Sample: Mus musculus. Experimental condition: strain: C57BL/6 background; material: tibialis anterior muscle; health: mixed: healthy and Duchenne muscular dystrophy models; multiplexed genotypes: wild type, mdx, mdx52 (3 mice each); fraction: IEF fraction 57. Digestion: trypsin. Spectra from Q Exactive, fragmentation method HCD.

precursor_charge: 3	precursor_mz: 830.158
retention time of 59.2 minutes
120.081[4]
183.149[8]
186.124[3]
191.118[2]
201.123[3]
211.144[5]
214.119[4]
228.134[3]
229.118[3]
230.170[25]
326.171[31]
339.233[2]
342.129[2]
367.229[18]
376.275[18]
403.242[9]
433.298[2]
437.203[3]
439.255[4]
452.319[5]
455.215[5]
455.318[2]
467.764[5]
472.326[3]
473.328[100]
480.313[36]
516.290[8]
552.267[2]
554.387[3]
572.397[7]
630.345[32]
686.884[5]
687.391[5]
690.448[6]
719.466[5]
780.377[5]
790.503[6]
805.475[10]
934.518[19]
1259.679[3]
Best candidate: [TMT6plex]-HIPLDEPIDLLNVAFVPK[TMT6plex]
Assignment confidence: 99%
Calculated mass: 2487.4507 Da; Order not fixed by the main ion series: P3-L4, I8-D9, L11-V13
Explained peaks: 376.275 [y1], 473.328 [y2], 572.397 [y3], 719.466 [y4], 790.503 [y5], 367.229 [b1], 480.313 [b2], 690.448 [b4], 805.475 [b5], 403.242 [b5++], 934.518 [b6], 467.764 [b6++], 516.290 [b7++], 1259.679 [b9], 630.345 [b9++], 686.884 [b10++], 455.318 [y2-H2O], 554.387 [y3-H2O], 339.233 [a1], 452.319 [a2], 183.149 [internal-IP-CO], 186.124 [internal-NV-CO], 201.123 [internal-LD-CO], 211.144 [internal-IP], 214.119 [internal-NV], 228.134 [internal-LN], 229.118 [internal-LD], 326.171 [internal-PLD], 342.129 [internal-DEP], 439.255 [internal-IPLD], 455.215 [internal-PLDE], 552.267 [internal-PLDEP], 120.081 [imm. F], 230.170 [intact tag], 687.391 [b10++ M+1]